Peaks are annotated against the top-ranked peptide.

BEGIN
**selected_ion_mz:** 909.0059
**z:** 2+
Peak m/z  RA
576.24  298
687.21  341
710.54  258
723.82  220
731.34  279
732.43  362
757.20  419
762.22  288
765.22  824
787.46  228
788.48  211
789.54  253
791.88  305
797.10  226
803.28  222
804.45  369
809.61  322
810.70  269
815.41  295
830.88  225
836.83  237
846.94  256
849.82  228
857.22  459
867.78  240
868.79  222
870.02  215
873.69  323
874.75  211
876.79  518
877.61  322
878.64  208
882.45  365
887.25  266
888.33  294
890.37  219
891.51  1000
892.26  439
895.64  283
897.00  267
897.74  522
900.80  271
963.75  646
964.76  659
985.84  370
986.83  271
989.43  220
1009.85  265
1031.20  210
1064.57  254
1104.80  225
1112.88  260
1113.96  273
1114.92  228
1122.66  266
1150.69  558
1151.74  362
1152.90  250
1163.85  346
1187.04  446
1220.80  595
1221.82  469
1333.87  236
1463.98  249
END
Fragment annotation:
y(9): 963.75
y(12): 1220.80
y(8): 876.79
y(12) 13C: 1221.82
y(11): 1163.85
y(8) 13C: 877.61
y(7): 789.54
b(9)-H2O: 836.83
y(13): 1333.87
y(16)++: 803.28
Possible peptides:
  VIGTLLGSISSDGTIDIR: 0.90
Mass error: +1.7 ppm
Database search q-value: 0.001
From protein: Eukaryotic translation initiation factor 3 subunit F (SELMODRAFT_127524, D8QX02)
Location: 34-51
Observed mass: 1815.997 Da

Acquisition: Sample species: Selaginella moellendorffii. The proteins underwent trypsin digestion. Acquisition was done on Orbitrap Fusion Lumos. Fragment masses are of low resolution, good to about 0.5 m/z.